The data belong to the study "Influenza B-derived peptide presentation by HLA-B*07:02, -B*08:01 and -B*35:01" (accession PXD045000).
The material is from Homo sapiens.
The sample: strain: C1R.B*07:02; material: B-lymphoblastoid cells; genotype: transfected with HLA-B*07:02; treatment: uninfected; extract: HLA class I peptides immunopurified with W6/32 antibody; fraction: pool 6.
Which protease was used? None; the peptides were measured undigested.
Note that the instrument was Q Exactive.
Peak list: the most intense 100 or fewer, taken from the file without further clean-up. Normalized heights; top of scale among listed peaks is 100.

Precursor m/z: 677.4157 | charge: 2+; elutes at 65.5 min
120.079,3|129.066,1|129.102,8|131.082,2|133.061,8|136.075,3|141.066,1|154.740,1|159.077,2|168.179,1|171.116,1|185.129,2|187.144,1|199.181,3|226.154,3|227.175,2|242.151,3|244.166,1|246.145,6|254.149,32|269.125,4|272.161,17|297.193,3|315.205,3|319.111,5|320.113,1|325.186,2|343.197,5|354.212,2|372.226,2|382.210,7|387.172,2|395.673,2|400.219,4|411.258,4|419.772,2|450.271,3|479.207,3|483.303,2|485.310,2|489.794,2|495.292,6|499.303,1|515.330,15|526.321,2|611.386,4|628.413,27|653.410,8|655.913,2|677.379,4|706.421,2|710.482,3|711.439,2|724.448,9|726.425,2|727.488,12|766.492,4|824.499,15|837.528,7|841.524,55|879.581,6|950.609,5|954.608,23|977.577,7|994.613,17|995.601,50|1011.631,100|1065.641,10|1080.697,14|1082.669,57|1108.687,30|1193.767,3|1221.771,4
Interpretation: GTIAGLNVLRIIN, probability 99%
PTMs: none
Chemical formula: C60H108N18O17
Intensity explained: 82%
Bond coverage: 11 of 12
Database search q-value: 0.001
Precursor neutral mass: 1352.817 Da
Stretches of unproven order: G1-T2
Annotation: 133.061 y1, 246.145 y2, 515.330 y4, 628.413 y5, 727.488 y6, 841.524 y7, 954.608 y8, 1011.631 y9, 1082.669 y10, 159.077 b2, 272.161 b3, 343.197 b4, 400.219 b5, 995.601 b10, 1108.687 b11, 1221.771 b12, 611.386 b12²⁺, 824.499 y7-NH3, 994.613 y9-NH3, 1065.641 y10-NH3, 141.066 b2-H2O, 254.149 b3-H2O, 325.186 b4-H2O, 382.210 b5-H2O, 495.292 b6-H2O, 489.794 b10-NH3²⁺, 131.082 a2, 244.166 a3, 315.205 a4, 372.226 a5, 1080.697 a11, 1193.767 a12, 129.066 AG internal, 185.129 IA internal, 199.181 II-CO internal, 227.175 II internal, 242.151 IAG internal, 483.303 NVLR internal